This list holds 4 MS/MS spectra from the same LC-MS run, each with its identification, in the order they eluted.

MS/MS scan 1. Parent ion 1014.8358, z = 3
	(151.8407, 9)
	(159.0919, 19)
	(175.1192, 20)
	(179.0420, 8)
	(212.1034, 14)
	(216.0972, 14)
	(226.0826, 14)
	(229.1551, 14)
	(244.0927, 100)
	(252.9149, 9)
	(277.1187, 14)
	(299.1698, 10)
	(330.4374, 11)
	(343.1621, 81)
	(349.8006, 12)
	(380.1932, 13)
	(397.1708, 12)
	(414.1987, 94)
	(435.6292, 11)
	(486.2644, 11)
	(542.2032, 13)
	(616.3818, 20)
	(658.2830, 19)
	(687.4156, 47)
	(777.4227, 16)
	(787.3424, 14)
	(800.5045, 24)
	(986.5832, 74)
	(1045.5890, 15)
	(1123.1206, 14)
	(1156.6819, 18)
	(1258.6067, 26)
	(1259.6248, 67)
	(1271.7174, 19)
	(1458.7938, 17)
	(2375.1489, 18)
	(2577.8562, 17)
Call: NEVAIPPNAYDESWGQDGIWIASQLLR
Reliability: very likely, 90%
Modified residues: none | Precursor error: -0.9 ppm | Share of listed intensity explained: 68% | Organism: Homo sapiens | Precursor neutral mass: 3041.486 Da
Fragment ions: 159.09 -> W immonium | 175.12 -> y1 | 212.10 -> internal PN | 216.10 -> a2 | 226.08 -> b2-H2O | 244.09 -> b2 | 343.16 -> b3 | 380.19 -> internal PPNA | 397.17 -> b4-NH3 | 414.20 -> b4 | 616.38 -> y5 | 658.28 -> internal PPNAYD | 687.42 -> y6 | 800.50 -> y7 | 986.58 -> y8 | 1156.68 -> y10 | 1258.61 -> y22^2 | 1271.72 -> y11

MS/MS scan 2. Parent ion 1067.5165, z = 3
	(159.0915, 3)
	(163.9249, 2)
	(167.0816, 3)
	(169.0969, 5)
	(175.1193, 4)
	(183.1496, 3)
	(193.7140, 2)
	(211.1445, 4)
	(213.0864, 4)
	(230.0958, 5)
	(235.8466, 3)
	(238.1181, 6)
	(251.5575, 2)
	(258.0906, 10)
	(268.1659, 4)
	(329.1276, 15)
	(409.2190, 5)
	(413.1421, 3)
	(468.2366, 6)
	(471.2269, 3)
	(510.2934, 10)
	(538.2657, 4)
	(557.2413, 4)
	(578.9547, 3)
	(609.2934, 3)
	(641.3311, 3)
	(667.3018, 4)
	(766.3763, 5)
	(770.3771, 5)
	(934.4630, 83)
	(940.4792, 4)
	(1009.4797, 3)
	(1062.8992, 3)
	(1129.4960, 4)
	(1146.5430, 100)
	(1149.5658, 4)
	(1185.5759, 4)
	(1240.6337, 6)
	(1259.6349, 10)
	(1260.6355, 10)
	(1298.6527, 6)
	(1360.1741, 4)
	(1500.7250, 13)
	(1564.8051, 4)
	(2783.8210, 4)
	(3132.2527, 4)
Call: MEPLGLEGLNMLSDPC(+57.02)ALLPDPAVEESFR
Reliability: near certain, 99%
Modified residues: carbamidomethylation on C16 | Precursor error: +1.2 ppm | Share of listed intensity explained: 83% | Organism: Homo sapiens | Precursor neutral mass: 3199.528 Da
Fragment ions: 169.10 -> internal PA | 175.12 -> y1 | 183.15 -> internal PL-CO | 211.14 -> internal PL | 213.09 -> internal DP | 230.10 -> internal PC(+57.02)-CO | 258.09 -> internal PC(+57.02) | 268.17 -> internal PLG | 329.13 -> internal PC(+57.02)A | 409.22 -> y3 | 471.23 -> b4 | 510.29 -> internal PLGLE | 538.27 -> y4 | 609.29 -> internal PDPAVE | 641.33 -> b6 | 667.30 -> y5 | 766.38 -> y6 | 770.38 -> b7 | 934.46 -> y8 | 940.48 -> b9 | 1129.50 -> y10-NH3 | 1146.54 -> y10 | 1185.58 -> b11 | 1259.63 -> y11 | 1260.64 -> y11+i | 1298.65 -> b12 | 1500.73 -> b14

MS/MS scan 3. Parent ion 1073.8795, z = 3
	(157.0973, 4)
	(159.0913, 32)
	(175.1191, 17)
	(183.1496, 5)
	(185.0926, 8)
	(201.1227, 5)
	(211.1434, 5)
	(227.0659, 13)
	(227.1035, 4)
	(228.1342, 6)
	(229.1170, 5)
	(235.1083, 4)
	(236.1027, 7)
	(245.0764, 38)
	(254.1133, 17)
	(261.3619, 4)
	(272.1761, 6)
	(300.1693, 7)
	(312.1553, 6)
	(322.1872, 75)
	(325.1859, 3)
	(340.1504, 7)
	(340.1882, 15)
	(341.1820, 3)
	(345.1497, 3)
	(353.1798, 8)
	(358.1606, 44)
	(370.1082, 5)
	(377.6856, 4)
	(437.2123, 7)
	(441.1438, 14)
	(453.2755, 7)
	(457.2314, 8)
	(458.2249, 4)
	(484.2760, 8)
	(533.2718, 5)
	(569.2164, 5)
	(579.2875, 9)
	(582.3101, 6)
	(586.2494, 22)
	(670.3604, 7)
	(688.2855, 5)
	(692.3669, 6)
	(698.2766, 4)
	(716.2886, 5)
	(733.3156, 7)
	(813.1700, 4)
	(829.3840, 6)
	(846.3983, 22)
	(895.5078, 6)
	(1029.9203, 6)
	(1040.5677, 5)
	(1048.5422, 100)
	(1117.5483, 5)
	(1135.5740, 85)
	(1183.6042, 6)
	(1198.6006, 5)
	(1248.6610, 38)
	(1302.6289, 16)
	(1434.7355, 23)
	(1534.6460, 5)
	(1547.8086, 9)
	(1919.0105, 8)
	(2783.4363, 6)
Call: EDLVPSESNAFLPSSVLWLSPSTALAADFR
Reliability: very likely, 90%
Modified residues: none | Precursor error: +1.0 ppm | Share of listed intensity explained: 73% | Organism: Homo sapiens | Precursor neutral mass: 3218.617 Da
Fragment ions: 157.10 -> internal PS-CO | 159.09 -> W immonium | 175.12 -> y1 | 183.15 -> internal LP-CO | 185.09 -> internal PS | 201.12 -> internal LS | 211.14 -> internal LP | 227.07 -> b2-H2O | 229.12 -> internal DL | 245.08 -> b2 | 272.18 -> internal LW-CO | 300.17 -> internal LW | 322.19 -> y2 | 340.15 -> b3-H2O | 358.16 -> b3 | 437.21 -> y3 | 457.23 -> b4 | 484.28 -> internal PSSVL | 579.29 -> y5 | 586.25 -> internal PSESNA | 670.36 -> internal PSSVLW | 692.37 -> y6 | 1048.54 -> y10 | 1135.57 -> y11 | 1248.66 -> y12 | 1302.63 -> b12 | 1434.74 -> y13 | 1547.81 -> y14 | 2783.44 -> b27

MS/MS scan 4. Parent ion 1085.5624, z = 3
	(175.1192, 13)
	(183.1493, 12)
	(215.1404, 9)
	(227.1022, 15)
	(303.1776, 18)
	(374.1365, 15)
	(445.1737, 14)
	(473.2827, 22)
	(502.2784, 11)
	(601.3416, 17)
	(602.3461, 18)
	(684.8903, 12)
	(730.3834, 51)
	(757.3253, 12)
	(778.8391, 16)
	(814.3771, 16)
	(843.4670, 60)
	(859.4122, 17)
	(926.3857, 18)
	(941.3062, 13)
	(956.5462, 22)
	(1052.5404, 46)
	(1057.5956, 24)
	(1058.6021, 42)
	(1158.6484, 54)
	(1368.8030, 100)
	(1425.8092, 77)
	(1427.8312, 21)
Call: LWPELQDNGGDYVSAALGPLTTLLEQGLGAR
Reliability: very likely, 90%
Modified residues: none | Precursor error: +1.1 ppm | Share of listed intensity explained: 52% | Organism: Homo sapiens | Precursor neutral mass: 3253.665 Da
Fragment ions: 175.12 -> y1 | 215.14 -> internal LT | 227.10 -> internal PE | 303.18 -> y3 | 473.28 -> y5 | 601.34 -> y6 | 684.89 -> y13^2 | 730.38 -> y7 | 843.47 -> y8 | 956.55 -> y9 | 1057.60 -> y10 | 1158.65 -> y11 | 1425.81 -> y14

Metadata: Species sampled: Homo sapiens. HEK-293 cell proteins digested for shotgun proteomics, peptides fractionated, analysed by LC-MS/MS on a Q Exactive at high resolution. Conditions of this sample: strain: HEK-293; material: cells; method: Q Exactive shotgun LC-MS/MS. The digest was prepared with trypsin. Fragmented by HCD.